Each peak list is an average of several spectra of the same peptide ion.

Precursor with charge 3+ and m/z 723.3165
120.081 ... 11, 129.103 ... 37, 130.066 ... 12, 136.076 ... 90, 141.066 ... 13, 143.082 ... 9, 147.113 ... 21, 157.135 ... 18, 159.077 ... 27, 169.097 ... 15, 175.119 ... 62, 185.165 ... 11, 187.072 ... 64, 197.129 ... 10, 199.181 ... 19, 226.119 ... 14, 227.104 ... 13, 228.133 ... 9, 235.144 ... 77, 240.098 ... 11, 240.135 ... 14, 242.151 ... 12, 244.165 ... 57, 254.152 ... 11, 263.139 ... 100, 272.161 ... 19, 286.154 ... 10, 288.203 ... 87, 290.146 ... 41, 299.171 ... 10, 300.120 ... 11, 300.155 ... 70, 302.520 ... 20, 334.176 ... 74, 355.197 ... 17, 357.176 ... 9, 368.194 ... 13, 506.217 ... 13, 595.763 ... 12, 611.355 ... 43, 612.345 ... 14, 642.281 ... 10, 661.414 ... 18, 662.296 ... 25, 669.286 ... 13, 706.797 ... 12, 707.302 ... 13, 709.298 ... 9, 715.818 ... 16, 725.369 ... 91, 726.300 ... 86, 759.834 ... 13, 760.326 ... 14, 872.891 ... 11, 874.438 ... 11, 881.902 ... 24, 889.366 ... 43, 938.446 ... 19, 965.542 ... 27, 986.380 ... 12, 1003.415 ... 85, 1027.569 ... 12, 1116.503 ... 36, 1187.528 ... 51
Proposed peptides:
#1 M(+15.99)AENNGGYKAINYGYTDDR: near certain
PTMs: oxidation on M1
Formula: C91H134N26O34S
Monoisotopic mass: 2166.9276 Da
Protein's organism: Escherichia coli
Order not shown by the fragments: M1-K9, T16-D17
Peak labels:
120.081 ... 11 <?>, 129.103 ... 37 <?>, 130.066 ... 12 <?>, 136.076 ... 90 <Imm-Y>, 141.066 ... 13 <?>, 143.082 ... 9 <?>, 147.113 ... 21 <?>, 157.135 ... 18 <?>, 159.077 ... 27 <?>, 169.097 ... 15 <?>, 175.119 ... 62 <y1>, 185.165 ... 11 <?>, 187.072 ... 64 <?>, 197.129 ... 10 <?>, 199.181 ... 19 <?>, 226.119 ... 14 <?>, 227.104 ... 13 <?>, 228.133 ... 9 <?>, 235.144 ... 77 <?>, 240.098 ... 11 <?>, 240.135 ... 14 <?>, 242.151 ... 12 <?>, 244.165 ... 57 <?>, 254.152 ... 11 <?>, 263.139 ... 100 <?>, 272.161 ... 19 <?>, 286.154 ... 10 <?>, 288.203 ... 87 <?>, 290.146 ... 41 <y2>, 299.171 ... 10 <int(AIN)>, 300.120 ... 11 <?>, 300.155 ... 70 <?>, 302.520 ... 20 <?>, 334.176 ... 74 <?>, 355.197 ... 17 <?>, 357.176 ... 9 <?>, 368.194 ... 13 <?>, 506.217 ... 13 <y4>, 595.763 ... 12 <?>, 611.355 ... 43 <?>, 612.345 ... 14 <?>, 642.281 ... 10 <?>, 661.414 ... 18 <?>, 662.296 ... 25 <?>, 669.286 ... 13 <y5>, 706.797 ... 12 <?>, 707.302 ... 13 <?>, 709.298 ... 9 <?>, 715.818 ... 16 <?>, 725.369 ... 91 <?>, 726.300 ... 86 <y6>, 759.834 ... 13 <y13-NH3++>, 760.326 ... 14 <y13-NH3++ isotope>, 872.891 ... 11 <?>, 874.438 ... 11 <?>, 881.902 ... 24 <?>, 889.366 ... 43 <y7>, 938.446 ... 19 <?>, 965.542 ... 27 <?>, 986.380 ... 12 <y8-NH3>, 1003.415 ... 85 <y8>, 1027.569 ... 12 <?>, 1116.503 ... 36 <y9>, 1187.528 ... 51 <y10>

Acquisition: Sample from Escherichia coli. Fragmentation = HCD.